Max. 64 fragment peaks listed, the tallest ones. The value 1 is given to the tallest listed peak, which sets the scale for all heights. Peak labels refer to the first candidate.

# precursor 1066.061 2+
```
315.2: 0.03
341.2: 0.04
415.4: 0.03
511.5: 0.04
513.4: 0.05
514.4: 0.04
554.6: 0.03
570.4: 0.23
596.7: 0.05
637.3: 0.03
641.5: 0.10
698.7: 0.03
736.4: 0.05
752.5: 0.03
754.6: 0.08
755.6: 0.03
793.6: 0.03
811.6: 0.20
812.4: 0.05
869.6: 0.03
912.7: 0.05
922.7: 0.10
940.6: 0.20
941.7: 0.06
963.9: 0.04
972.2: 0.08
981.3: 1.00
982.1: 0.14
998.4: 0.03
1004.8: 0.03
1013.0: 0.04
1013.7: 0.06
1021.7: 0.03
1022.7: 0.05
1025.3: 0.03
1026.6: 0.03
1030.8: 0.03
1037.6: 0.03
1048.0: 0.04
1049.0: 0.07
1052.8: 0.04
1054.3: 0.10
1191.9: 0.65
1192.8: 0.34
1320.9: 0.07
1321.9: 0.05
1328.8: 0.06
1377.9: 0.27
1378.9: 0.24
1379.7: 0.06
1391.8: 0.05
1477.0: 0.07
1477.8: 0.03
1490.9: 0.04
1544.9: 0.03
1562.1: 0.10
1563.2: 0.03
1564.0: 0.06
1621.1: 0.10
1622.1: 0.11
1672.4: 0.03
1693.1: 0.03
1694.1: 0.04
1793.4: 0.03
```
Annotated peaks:
| m/z | ion |
|---|---|
| 513.4 | y5 |
| 570.4 | y6 |
| 641.5 | y7 |
| 1021.7 | y11 |
| 1191.9 | y13 |
| 596.7 | y13++ |
| 1477.0 | y16 |
| 1564.0 | y17 |
| 1621.1 | y18 |
| 981.3 | y22++ |
| 341.2 | b4 |
| 511.5 | b6 |
| 940.6 | b11 |
| 1490.9 | b17 |
| 1562.1 | b18 |
| 1004.8 | y11-NH3 |
| 972.2 | y22-H2O++ |
| 922.7 | b11-H2O |
| 1544.9 | b18-NH3 |
| 912.7 | a11 |
| 754.6 | b9 or y8 |
| 811.6 | y9 or b10 |
| 1377.9 | y15 or b16 |
| 941.7 | b11 13C |
| 1192.8 | y13 13C |
| 1477.8 | y16 13C |
| 1563.2 | b18 13C |
| 1622.1 | y18 13C |
Candidates, best first:
1) GLP[Oxidation]GVAGSVGEP[Oxidation]GPLGIAGPP[Oxidation]GAR [70%]

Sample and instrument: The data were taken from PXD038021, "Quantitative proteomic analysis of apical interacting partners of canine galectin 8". The sample is from Canis lupus familiaris. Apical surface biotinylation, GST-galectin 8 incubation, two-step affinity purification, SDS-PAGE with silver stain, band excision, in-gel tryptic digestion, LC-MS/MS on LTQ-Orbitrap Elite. Recorded for this sample: treatment: GST-galectin 8 pull-down; extract: apical biotinylation and two-step affinity purification. The enzyme used for digestion was trypsin. Tandem mass spectra were obtained on LTQ Orbitrap Elite by means of CID fragmentation. Fragment m/z values are accurate only to about 0.5.